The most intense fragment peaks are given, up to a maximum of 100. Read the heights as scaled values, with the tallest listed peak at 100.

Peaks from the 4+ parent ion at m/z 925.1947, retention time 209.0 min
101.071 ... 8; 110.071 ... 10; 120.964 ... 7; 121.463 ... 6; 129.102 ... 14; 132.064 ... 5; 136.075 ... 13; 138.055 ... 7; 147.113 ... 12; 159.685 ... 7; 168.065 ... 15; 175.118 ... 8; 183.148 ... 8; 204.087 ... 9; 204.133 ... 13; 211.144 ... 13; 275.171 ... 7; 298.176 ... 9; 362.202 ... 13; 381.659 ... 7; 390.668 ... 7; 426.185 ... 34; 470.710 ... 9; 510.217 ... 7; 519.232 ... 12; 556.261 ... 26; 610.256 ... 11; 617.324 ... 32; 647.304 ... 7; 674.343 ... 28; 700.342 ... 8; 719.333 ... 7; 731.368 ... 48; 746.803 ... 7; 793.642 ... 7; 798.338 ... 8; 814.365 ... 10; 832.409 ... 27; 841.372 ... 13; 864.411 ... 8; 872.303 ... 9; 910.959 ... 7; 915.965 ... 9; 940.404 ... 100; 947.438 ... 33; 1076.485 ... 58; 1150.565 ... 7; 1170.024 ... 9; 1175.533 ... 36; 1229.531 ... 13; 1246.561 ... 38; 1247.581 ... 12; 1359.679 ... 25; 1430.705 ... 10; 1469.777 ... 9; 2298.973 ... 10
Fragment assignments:
| m/z | ion |
|---|---|
| 147.113 | y1 |
| 204.133 | y2 |
| 275.171 | y3 |
| 362.202 | y4 |
| 617.324 | y7 |
| 674.343 | y8 |
| 731.368 | y9 |
| 832.409 | y10 |
| 947.438 | y11 |
| 1076.485 | y12 |
| 1175.533 | y13 |
| 1359.679 | y15 |
| 1430.705 | y16 |
| 610.256 | b7 |
| 798.338 | b9 |
| 940.404 | b11 |
| 470.710 | b11++ |
| 519.232 | b12++ |
| 1150.565 | b13 |
| 841.372 | b18++ |
| 129.102 | y1-H2O |
| 390.668 | b9-H2O++ |
| 426.185 | b10-H2O++ |
| 183.148 | internal-PL-CO |
| 211.144 | internal-PL |
| 298.176 | internal-PLS |
| 556.261 | internal-PLSEE |
| 101.071 | Imm-Q |
| 110.071 | Imm-H |
Assignment: GHGDTAASTAAPLSEEGEVTSGLQALAVEDTGGPSASAGK with an M+1 precursor
Confidence in the match: 0.90
Chemical formula: C152H246N44O63 | Species: Homo sapiens | Stretches of unproven order: G1-A7, S8-T9, S14-E18, V19-Q24, L26-A27, P34-A36

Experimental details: The sample material stems from Homo sapiens. Sample details: fraction: 01. Digestion of the proteins employed trypsin. Fragmentation was carried out by HCD.